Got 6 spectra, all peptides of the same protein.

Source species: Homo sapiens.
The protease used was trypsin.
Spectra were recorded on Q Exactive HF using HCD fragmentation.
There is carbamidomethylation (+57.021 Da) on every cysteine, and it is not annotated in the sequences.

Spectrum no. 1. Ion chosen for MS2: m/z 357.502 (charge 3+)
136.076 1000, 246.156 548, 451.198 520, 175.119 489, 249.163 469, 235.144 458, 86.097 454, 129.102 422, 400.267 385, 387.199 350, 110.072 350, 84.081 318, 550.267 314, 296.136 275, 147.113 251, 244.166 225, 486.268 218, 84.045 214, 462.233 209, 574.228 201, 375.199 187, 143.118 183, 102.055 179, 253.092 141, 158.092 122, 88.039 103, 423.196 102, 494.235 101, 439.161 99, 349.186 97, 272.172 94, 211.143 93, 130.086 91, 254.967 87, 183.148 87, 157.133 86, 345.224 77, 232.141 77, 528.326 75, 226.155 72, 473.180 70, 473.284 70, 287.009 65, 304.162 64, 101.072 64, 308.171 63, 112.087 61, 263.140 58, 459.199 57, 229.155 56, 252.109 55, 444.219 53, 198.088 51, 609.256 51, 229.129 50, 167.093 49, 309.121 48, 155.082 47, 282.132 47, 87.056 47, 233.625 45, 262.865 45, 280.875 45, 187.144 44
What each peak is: 175.119 (y1 +R), 246.156 (y2 +A), 375.199 (y3 +E), 462.233 (y4 +S), 308.171 (b3 +GIH), 423.196 (b4 +D), 494.235 (b5 +A), 609.256 (b6 +D), 158.092 (y1-NH3), 229.129 (y2-NH3), 444.219 (y4-H2O), 143.118 (a2), 84.045 (imm. E-H2O), 86.097 (imm. L/I), 88.039 (imm. D), 102.055 (imm. E), 110.072 (imm. H), 112.087 (imm. R-NH3)
Possible sequences:
1) GIHDADSEAR | 99%

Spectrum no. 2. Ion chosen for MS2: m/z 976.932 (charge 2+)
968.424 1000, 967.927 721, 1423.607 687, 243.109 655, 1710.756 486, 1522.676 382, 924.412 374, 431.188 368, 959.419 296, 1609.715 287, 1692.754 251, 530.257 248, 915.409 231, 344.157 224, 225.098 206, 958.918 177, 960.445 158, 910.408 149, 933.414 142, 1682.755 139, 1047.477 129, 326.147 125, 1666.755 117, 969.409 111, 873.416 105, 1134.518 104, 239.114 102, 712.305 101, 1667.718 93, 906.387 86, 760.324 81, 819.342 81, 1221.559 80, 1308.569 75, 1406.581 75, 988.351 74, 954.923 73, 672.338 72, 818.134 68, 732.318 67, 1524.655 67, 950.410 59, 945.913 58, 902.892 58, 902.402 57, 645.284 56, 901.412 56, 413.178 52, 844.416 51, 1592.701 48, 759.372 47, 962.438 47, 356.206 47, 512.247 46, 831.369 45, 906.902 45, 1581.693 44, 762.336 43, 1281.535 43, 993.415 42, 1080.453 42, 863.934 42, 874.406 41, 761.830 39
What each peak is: 243.109 (y2 +HS), 344.157 (y3 +T), 431.188 (y4 +S), 530.257 (y5 +V), 645.284 (y6 +D), 732.318 (y7 +S), 819.342 (y8 +S), 906.387 (y9 +S), 993.415 (y10 +S), 1080.453 (y11 +S), 1281.535 (y13 +SN), 356.206 (b3 +RAQ), 672.338 (b6 +TTN), 759.372 (b7 +S), 873.416 (b8 +N), 960.445 (b9 +S), 1047.477 (b10 +S), 1134.518 (b11 +S), 1221.559 (b12 +S), 1308.569 (b13 +S), 1423.607 (b14 +D), 712.305 (b14 2+), 1522.676 (b15 +V), 761.830 (b15 2+), 1609.715 (b16 +S), 1710.756 (b17 +T), 924.412 (b18 2+ +H), 225.098 (y2-H2O), 326.147 (y3-H2O), 413.178 (y4-H2O), 512.247 (y5-H2O), 1406.581 (b14-NH3), 1592.701 (b16-NH3), 1692.754 (b17-H2O), 915.409 (b18-H2O 2+), 1682.755 (a17), 967.927 (precursor-H2O 2+), 968.424 (precursor-NH3 2+), 239.114 (int. TH), 762.336 (b15 2+ isotope)
Possible sequences:
1) RAQTTNSNSSSSSDVSTHS | 99%

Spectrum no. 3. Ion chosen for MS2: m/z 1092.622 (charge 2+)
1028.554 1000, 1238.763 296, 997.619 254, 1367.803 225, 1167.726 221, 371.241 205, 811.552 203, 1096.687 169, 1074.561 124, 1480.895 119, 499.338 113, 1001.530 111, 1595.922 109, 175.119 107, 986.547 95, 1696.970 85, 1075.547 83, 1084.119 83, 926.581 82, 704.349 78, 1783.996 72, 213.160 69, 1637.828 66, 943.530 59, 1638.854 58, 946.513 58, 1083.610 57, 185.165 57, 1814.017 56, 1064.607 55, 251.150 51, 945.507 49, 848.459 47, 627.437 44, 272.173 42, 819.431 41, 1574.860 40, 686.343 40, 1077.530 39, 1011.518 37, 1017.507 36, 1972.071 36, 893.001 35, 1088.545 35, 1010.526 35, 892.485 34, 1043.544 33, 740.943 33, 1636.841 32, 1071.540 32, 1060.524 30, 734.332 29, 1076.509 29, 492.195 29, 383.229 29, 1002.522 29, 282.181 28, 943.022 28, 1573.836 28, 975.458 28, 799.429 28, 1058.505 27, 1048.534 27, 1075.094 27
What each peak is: 175.119 (y1 +R), 371.241 (y3 +PV), 499.338 (y4 +K), 627.437 (y5 +K), 811.552 (y7 +AL), 926.581 (y8 +D), 997.619 (y9 +A), 1096.687 (y10 +V), 1167.726 (y11 +A), 1238.763 (y12 +A), 1367.803 (y13 +E), 1480.895 (y14 +L), 740.943 (y14 2+), 1595.922 (y15 +D), 1696.970 (y16 +T), 1783.996 (y17 +S), 892.485 (y17 2+), 943.022 (y18 2+ +T), 1972.071 (y19 +S), 986.547 (y19 2+), 213.160 (b2 +VL), 704.349 (b7), 1017.507 (b10 +LEA), 1088.545 (b11 +A), 1814.017 (b18), 282.181 (b3-H2O), 383.229 (b4-H2O), 686.343 (b7-H2O), 799.429 (b8-H2O), 185.165 (a2), 1083.610 (precursor-H2O 2+), 1084.119 (precursor-NH3 2+), 943.530 (y18 2+ isotope)
Possible sequences:
1) VLSTSTDLEAAVADALKKPVR | 99%

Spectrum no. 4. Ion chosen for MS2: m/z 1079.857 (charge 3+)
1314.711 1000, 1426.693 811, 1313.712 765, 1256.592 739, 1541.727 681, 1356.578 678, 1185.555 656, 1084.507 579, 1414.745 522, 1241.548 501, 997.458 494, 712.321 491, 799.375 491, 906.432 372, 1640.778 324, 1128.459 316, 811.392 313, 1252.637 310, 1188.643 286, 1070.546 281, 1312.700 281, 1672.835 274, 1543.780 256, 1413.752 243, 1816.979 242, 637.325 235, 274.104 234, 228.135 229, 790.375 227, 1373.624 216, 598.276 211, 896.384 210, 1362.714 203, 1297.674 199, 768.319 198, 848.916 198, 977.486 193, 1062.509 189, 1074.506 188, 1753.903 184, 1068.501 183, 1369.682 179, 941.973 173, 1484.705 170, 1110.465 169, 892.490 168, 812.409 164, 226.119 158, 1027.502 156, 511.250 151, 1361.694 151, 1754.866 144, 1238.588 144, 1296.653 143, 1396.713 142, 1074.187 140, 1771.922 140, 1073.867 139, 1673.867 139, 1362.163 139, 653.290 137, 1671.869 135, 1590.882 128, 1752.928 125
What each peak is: 511.250 (y4), 598.276 (y5 +S), 712.321 (y6 +N), 811.392 (y7 +V), 997.458 (y8 +W), 1084.507 (y9 +S), 1185.555 (y10 +T), 1256.592 (y11 +A), 1369.682 (y12 +L), 1426.693 (y13 +G), 1541.727 (y14 +D), 1640.778 (y15 +V), 1753.903 (y16 +L), 274.104 (b3 +SAD), 653.290 (b6 +LEH), 768.319 (b7 +D), 896.384 (b8 +Q), 1128.459 (b10 +TM), 1241.548 (b11 +L), 1356.578 (b12 +D), 799.375 (b14 2+ +KL), 848.916 (b15 2+ +V), 906.432 (b16 2+ +D), 1238.588 (y11-H2O), 1110.465 (b10-H2O), 790.375 (b14-H2O 2+), 1068.501 (b20-H2O 2+), 1073.867 (precursor-H2O 3+), 1074.187 (precursor-NH3 3+)
Possible sequences:
1) SADLEHDQTMLDKLVDGLATSWVNSSNYK | 99%

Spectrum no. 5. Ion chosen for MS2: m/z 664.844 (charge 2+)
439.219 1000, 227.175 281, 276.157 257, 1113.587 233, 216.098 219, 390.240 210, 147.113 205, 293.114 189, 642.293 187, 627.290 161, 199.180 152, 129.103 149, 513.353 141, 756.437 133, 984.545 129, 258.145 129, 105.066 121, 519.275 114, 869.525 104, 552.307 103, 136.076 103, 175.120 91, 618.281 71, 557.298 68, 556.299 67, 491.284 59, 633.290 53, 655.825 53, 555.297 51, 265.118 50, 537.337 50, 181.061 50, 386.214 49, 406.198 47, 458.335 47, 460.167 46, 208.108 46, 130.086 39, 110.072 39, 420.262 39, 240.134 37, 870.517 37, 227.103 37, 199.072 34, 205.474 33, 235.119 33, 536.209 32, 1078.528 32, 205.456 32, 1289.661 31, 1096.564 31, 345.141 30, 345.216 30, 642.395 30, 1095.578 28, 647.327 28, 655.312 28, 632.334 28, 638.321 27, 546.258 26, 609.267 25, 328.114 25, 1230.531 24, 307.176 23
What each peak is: 175.120 (y1 +R), 513.353 (y4 +PIK), 642.395 (y5 +E), 756.437 (y6 +N), 869.525 (y7 +L), 984.545 (y8 +D), 1113.587 (y9 +E), 557.298 (y9 2+), 216.098 (b2 +SQ), 345.141 (b3 +E), 460.167 (b4 +D), 1095.578 (y9-H2O), 1096.564 (y9-NH3), 199.072 (b2-NH3), 328.114 (b3-NH3)
Possible sequences:
1) SQEDLNEPIKR | 99%

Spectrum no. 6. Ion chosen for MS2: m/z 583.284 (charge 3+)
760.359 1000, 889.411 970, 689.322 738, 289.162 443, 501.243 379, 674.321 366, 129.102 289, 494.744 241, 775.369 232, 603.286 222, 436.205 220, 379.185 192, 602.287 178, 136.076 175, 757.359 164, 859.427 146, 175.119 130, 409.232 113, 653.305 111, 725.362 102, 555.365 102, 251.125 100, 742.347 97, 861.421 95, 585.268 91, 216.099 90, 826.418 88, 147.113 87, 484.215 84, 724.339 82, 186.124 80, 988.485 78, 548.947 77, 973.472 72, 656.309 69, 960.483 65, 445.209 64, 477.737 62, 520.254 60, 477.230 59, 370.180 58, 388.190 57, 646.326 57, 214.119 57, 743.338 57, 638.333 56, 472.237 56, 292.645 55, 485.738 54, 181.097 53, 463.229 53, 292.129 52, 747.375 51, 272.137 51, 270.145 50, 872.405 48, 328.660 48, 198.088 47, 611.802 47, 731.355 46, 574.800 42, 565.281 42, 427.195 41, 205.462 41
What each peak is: 175.119 (y1 +R), 289.162 (y2 +N), 501.243 (y4 +PD), 251.125 (y4 2+), 602.287 (y5 +T), 689.322 (y6 +S), 760.359 (y7 +A), 859.427 (y8 +V), 973.472 (y9 +N), 603.286 (b6), 674.321 (b7 +A), 775.369 (b8 +T), 388.190 (b8 2+), 889.411 (b9 +N), 445.209 (b9 2+), 988.485 (b10 +V), 494.744 (b10 2+), 272.137 (y2-NH3), 484.215 (y4-NH3), 292.645 (y5-H2O 2+), 742.347 (y7-H2O), 743.338 (y7-NH3), 656.309 (b7-H2O), 328.660 (b7-H2O 2+), 757.359 (b8-H2O), 379.185 (b8-H2O 2+), 436.205 (b9-H2O 2+), 485.738 (b10-H2O 2+), 646.326 (a7), 747.375 (a8), 861.421 (a9), 960.483 (a10), 186.124 (int. NV-CO), 198.088 (int. QS-H2O), 214.119 (int. NV), 216.099 (int. QS)
Possible sequences:
1) RQSSGSATNVASTPDNR | 99%

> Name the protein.
CLIP-associating protein 1 (CLASP1, Q7Z460).